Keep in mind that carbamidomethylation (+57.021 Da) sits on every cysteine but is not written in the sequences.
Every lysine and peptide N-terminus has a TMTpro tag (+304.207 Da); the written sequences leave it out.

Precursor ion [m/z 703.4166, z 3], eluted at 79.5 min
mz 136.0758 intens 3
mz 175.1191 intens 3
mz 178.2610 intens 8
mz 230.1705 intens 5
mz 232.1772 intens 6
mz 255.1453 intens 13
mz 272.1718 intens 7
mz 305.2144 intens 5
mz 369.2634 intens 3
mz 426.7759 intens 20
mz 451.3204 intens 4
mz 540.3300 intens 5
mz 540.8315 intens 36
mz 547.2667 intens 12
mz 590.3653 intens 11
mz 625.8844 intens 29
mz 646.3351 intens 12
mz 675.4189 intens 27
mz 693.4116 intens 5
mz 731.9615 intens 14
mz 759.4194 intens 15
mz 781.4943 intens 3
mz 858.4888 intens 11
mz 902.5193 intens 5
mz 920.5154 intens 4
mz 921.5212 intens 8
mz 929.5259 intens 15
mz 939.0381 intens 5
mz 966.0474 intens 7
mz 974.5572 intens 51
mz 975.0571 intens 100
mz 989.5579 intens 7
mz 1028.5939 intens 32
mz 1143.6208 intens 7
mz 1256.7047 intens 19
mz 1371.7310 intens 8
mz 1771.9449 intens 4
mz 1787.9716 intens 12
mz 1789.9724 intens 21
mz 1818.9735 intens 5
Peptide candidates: {"KDLDVAVLVGSMPR": "99%"}
Mods: only the fixed ones
Formula: C81[13C]14H164N20[15N]4O26S
Precursor mass error: -1.9 ppm
Share of listed intensity explained: 53%
Bond coverage: 11 of 13
Protein: Malate dehydrogenase, cytoplasmic (Mdh1, P14152)
Location: 79-92
Organism: Mus musculus
Measured neutral mass: 2107.228 Da
Peptide ends: one end was not made by the enzyme
Identified fragments: 175.12 -> y(1), 255.15 -> y(2)-17, 272.17 -> y(2), 305.21 -> intact tag, 369.26 -> b(1)(2+), 426.78 -> b(2)(2+), 540.83 -> b(4)(2+), 547.27 -> y(5), 590.37 -> b(5)(2+), 625.88 -> b(6)(2+), 646.34 -> y(6), 675.42 -> b(7)(2+), 731.96 -> b(8)(2+), 759.42 -> y(7), 781.49 -> b(9)(2+), 858.49 -> y(8), 929.53 -> y(9), 1028.59 -> y(10), 1143.62 -> y(11), 1256.70 -> y(12), 1371.73 -> y(13)

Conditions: Organism of origin: Mus musculus. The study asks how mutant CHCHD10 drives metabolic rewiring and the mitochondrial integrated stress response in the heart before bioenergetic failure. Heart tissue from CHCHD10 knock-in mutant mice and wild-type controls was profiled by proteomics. Recorded for this sample: material: heart. The digestion used trypsin. Acquisition details: instrument Orbitrap Fusion Lumos, fragmentation HCD.